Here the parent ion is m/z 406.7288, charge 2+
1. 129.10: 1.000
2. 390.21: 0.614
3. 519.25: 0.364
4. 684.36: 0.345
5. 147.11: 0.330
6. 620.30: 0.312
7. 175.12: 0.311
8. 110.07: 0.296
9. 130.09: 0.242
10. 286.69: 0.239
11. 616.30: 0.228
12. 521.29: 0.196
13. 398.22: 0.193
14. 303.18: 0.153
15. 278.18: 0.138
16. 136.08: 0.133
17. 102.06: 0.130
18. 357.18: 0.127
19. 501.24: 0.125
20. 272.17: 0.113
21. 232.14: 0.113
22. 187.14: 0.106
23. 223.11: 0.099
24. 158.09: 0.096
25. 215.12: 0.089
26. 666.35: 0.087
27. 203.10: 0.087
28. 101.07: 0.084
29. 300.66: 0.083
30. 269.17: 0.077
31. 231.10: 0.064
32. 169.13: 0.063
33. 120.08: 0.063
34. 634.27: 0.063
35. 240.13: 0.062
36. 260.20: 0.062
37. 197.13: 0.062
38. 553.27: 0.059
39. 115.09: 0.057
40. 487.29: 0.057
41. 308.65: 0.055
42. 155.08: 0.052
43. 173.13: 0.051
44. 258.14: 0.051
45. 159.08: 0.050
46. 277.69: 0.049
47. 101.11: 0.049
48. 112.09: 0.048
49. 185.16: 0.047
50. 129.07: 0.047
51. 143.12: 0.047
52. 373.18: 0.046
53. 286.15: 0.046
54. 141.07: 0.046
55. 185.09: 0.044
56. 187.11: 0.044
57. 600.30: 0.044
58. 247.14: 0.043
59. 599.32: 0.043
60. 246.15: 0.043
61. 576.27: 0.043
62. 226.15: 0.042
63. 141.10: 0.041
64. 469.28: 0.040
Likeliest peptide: KYSSSLK
Match confidence: 0.98
Modifications: none | Precursor mass error: -1.1 ppm | Share of listed intensity explained: 32% | Protein: Pleckstrin homology-like domain family B member 2 (Phldb2, Q8K1N2) | Residues: 42-48 | Organism: Mus musculus | Observed mass: 811.443 Da | Order not fixed by the main ion series: none
Assigned peaks:
1. 129.10: 1.000 <y1-H2O>
2. 390.21: 0.614 <none>
3. 519.25: 0.364 <none>
4. 684.36: 0.345 <y6>
5. 147.11: 0.330 <y1>
6. 620.30: 0.312 <none>
7. 175.12: 0.311 <none>
8. 110.07: 0.296 <none>
9. 130.09: 0.242 <y1-NH3>
10. 286.69: 0.239 <none>
11. 616.30: 0.228 <none>
12. 521.29: 0.196 <y5>
13. 398.22: 0.193 <prec-NH3(2+)>
14. 303.18: 0.153 <none>
15. 278.18: 0.138 <none>
16. 136.08: 0.133 <Y immonium>
17. 102.06: 0.130 <none>
18. 357.18: 0.127 <none>
19. 501.24: 0.125 <none>
20. 272.17: 0.113 <none>
21. 232.14: 0.113 <none>
22. 187.14: 0.106 <none>
23. 223.11: 0.099 <none>
24. 158.09: 0.096 <none>
25. 215.12: 0.089 <none>
26. 666.35: 0.087 <b6>
27. 203.10: 0.087 <none>
28. 101.07: 0.084 <none>
29. 300.66: 0.083 <none>
30. 269.17: 0.077 <none>
31. 231.10: 0.064 <none>
32. 169.13: 0.063 <none>
33. 120.08: 0.063 <none>
34. 634.27: 0.063 <none>
35. 240.13: 0.062 <none>
36. 260.20: 0.062 <y2>
37. 197.13: 0.062 <none>
38. 553.27: 0.059 <none>
39. 115.09: 0.057 <none>
40. 487.29: 0.057 <none>
41. 308.65: 0.055 <none>
42. 155.08: 0.052 <none>
43. 173.13: 0.051 <none>
44. 258.14: 0.051 <none>
45. 159.08: 0.050 <none>
46. 277.69: 0.049 <none>
47. 101.11: 0.049 <a1>
48. 112.09: 0.048 <none>
49. 185.16: 0.047 <none>
50. 129.07: 0.047 <none>
51. 143.12: 0.047 <none>
52. 373.18: 0.046 <none>
53. 286.15: 0.046 <none>
54. 141.07: 0.046 <none>
55. 185.09: 0.044 <none>
56. 187.11: 0.044 <none>
57. 600.30: 0.044 <none>
58. 247.14: 0.043 <none>
59. 599.32: 0.043 <none>
60. 246.15: 0.043 <none>
61. 576.27: 0.043 <none>
62. 226.15: 0.042 <none>
63. 141.10: 0.041 <none>
64. 469.28: 0.040 <none>

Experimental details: Species of origin: Mus musculus. Conditions of this sample: genotype: wild type; material: lung; extract: integral membrane fraction (carbonate-extracted); time: adult. The proteins had been digested by trypsin.